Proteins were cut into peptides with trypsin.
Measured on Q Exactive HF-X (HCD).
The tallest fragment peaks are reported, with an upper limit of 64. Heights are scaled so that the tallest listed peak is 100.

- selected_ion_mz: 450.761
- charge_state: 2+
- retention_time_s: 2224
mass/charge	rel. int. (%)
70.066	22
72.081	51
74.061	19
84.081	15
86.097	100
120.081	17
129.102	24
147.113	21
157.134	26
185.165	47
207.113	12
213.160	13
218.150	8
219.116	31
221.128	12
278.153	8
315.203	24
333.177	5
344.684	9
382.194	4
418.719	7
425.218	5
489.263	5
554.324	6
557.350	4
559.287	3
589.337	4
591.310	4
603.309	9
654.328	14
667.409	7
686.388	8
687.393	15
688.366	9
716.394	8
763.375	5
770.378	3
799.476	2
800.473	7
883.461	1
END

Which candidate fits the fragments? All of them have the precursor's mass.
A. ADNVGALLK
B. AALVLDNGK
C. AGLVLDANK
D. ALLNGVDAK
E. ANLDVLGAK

D: ALLNGVDAK. Matching b and y ions: 1 for A, 1 for B, 1 for C, 6 for D and 2 for E.

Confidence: secure, 99%
Fragment assignments: 72.081 immonium V | 84.081 immonium K-NH3 | 86.097 immonium L/I | 129.102 y_1-H2O | 147.113 y_1 | 157.134 a_2 | 218.150 y_2 | 333.177 y_3 | 489.263 y_5 | 603.309 y_6 | 716.394 y_7